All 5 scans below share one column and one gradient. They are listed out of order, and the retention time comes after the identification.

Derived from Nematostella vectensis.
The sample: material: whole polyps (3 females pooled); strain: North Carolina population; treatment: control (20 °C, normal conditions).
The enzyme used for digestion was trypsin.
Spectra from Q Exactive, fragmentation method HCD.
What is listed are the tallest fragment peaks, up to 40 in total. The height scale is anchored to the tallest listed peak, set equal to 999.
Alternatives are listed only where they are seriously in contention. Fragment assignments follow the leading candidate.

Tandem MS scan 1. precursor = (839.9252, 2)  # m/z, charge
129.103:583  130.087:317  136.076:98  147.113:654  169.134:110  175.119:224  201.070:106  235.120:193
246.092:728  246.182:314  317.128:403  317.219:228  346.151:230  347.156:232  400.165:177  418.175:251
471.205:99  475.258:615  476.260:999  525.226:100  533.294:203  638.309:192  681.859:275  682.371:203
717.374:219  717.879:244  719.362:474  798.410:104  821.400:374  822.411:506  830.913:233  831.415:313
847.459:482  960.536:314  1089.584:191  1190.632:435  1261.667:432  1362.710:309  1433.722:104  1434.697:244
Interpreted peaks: 129.103 y(1)-H2O; 130.087 y(1)-NH3; 147.113 y(1); 246.092 b(2); 246.182 y(2); 317.128 b(3); 317.219 y(3); 400.165 b(4)-H2O; 418.175 b(4); 471.205 b(5)-H2O; 533.294 y(5); 681.859 y(13)^2; 717.374 y(14)^2; 717.879 y(14)^2 13C; 719.362 y(7); 830.913 precursor-H2O^2; 831.415 precursor-NH3^2; 847.459 y(8); 960.536 y(9); 1089.584 y(10); 1190.632 y(11); 1261.667 y(12); 1362.710 y(13)
Likeliest peptide: MNATATELKGESEAVK (confidence 99%)
RT (min): 43.5

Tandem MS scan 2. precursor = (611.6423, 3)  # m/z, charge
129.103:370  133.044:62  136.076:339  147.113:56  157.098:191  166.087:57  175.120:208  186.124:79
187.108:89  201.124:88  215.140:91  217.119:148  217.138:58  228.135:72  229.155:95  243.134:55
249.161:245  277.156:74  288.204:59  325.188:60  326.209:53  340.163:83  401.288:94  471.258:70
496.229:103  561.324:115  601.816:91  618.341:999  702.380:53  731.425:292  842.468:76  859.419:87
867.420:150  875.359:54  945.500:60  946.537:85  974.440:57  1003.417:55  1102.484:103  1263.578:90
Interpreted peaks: 129.103 a(2); 133.044 Imm-C(cam); 157.098 b(2); 175.120 y(1); 186.124 int GK; 215.140 int IE-CO; 243.134 int IE; 277.156 b(6)-NH3^2; 288.204 y(2); 401.288 y(3); 561.324 y(4); 618.341 y(5); 731.425 y(6); 867.420 y(15)^2; 1102.484 b(10); 1263.578 y(10)
Likeliest peptide: VGDGKIEC(+57.02)DQIGC(+57.02)LLR (confidence 99%)
RT (min): 86.6

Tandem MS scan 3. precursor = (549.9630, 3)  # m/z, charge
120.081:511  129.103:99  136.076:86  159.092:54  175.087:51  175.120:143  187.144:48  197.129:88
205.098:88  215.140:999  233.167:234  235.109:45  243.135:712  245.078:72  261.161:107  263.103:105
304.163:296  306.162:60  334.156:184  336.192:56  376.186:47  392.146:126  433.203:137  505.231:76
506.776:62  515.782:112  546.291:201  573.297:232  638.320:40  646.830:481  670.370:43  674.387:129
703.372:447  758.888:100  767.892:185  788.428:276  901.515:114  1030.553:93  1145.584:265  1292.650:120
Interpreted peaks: 120.081 Imm-F; 175.120 y(1); 215.140 a(2); 233.167 int IF-CO; 235.109 int FD-CO; 243.135 b(2); 245.078 int DE; 261.161 int IF; 263.103 int FD; 304.163 y(2); 376.186 int IFD; 392.146 int FDE; 433.203 y(3); 505.231 int EIFD; 506.776 y(8)-H2O^2; 515.782 y(8)^2; 546.291 y(4); 573.297 y(9)^2; 638.320 y(10)-NH3^2; 646.830 y(10)^2; 674.387 y(5); 703.372 y(11)^2; 758.888 y(12)-H2O^2; 767.892 y(12)^2; 788.428 y(6); 901.515 y(7); 1030.553 y(8); 1145.584 y(9); 1292.650 y(10)
Likeliest peptide: IEIFDELNKLEER (confidence 99%)
RT (min): 113.5

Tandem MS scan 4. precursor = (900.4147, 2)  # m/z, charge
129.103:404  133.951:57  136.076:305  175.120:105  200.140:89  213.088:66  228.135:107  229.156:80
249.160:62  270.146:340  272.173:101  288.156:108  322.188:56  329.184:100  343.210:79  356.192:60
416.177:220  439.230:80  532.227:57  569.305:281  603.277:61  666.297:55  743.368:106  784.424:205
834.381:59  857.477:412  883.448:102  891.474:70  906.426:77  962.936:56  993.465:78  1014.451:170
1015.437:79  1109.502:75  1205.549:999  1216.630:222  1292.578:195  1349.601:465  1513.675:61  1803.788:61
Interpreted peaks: 136.076 Imm-Y; 175.120 y(1); 213.088 int PD; 270.146 b(3)-H2O; 272.173 y(2); 288.156 b(3); 343.210 y(3); 603.277 y(11)^2; 666.297 y(13)-H2O^2; 743.368 y(7); 906.426 y(8); 993.465 y(9); 1205.549 y(11); 1292.578 y(12); 1349.601 y(13)
Likeliest peptide: SSLYGSPDSYSPSEAPR (confidence 95%)
RT (min): 72.2

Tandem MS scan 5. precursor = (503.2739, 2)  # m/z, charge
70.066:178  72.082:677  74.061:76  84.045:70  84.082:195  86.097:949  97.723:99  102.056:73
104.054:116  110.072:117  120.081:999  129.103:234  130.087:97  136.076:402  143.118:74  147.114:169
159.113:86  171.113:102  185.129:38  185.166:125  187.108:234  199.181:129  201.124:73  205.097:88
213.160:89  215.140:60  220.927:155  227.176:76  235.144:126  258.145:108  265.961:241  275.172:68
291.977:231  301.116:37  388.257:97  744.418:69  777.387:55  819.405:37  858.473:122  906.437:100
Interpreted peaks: 84.045 Imm-Q-NH3; 84.082 Imm-K-NH3; 86.097 Imm-L/I; 120.081 Imm-F; 129.103 y(1)-H2O; 130.087 y(1)-NH3; 147.114 y(1); 205.097 b(2); 258.145 y(2)-NH3; 275.172 y(2); 301.116 int DNA; 388.257 y(3); 858.473 y(8)
Likeliest peptide: FGDNAILQK (confidence 99%)
RT (min): 50.7